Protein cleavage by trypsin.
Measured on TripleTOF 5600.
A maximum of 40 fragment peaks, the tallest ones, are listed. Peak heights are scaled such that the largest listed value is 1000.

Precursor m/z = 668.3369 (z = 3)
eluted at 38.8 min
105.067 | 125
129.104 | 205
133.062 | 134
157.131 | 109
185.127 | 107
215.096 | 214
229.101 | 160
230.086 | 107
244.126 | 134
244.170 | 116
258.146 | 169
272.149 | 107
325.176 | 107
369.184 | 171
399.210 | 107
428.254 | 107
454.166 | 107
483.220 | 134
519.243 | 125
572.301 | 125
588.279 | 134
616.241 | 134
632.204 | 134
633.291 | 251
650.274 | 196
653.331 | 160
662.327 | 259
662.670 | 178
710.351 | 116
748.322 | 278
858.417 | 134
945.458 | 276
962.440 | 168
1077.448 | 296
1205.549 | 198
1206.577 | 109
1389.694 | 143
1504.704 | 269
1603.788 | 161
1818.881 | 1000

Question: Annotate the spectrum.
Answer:
y4	519.24
y5	633.29
y6	748.32
y8	962.44
y10	1205.55
y12	1389.69
y13	1504.70
y14	1603.79
y16	1818.88
y17^2+	945.46
b2	185.13
y1-H2O	129.10
y2-NH3	258.15
a2	157.13
a3	244.17
precursor-H2O^3+	662.33
precursor-NH3^3+	662.67
internal DAIK	428.25

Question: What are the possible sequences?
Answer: LASQVDAIKDTLDNDEQK (99%)

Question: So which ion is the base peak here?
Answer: The ion observed at m/z 1818.881 is y16. It represents the last 16 residues (SQVDAIKDTLDNDEQK), charge 1+.

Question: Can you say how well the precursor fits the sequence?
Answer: The calculated m/z equals 668.3358; accordingly, the error equals +1.7 ppm.